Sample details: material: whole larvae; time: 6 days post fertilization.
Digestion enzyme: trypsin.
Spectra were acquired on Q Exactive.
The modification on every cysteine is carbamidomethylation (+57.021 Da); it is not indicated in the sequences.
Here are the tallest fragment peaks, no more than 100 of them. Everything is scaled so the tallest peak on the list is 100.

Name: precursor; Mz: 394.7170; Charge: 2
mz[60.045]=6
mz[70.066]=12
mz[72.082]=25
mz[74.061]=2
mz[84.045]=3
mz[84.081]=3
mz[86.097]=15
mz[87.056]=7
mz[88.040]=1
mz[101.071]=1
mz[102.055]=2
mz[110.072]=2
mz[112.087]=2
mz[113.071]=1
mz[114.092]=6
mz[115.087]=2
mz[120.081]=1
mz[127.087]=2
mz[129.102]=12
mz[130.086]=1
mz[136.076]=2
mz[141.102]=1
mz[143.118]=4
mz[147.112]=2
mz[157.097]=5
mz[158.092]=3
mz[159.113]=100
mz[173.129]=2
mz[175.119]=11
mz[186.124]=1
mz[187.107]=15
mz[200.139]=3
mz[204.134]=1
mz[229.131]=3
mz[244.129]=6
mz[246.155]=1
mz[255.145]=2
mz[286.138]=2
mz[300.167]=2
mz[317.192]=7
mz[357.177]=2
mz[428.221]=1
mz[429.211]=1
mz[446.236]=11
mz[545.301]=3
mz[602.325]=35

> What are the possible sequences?
SVGVEAAR (near certain, 99%)

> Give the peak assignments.
159.113 a_2, 602.325 y_6, 72.082 immonium V, 187.107 b_2, 129.102 int(VG-CO), 175.119 y_1, 446.236 y_4, 317.192 y_3, 244.129 b_3, 60.045 a_1, 157.097 int(VG), 84.045 immonium E-H2O, 158.092 y_1-NH3, 229.131 y_2-NH3, 545.301 y_5, 300.167 y_3-NH3, 286.138 int(GVE), 102.055 immonium E, 357.177 int(GVEA), 112.087 immonium R-NH3, 428.221 y_4-H2O, 429.211 y_4-NH3, 246.155 y_2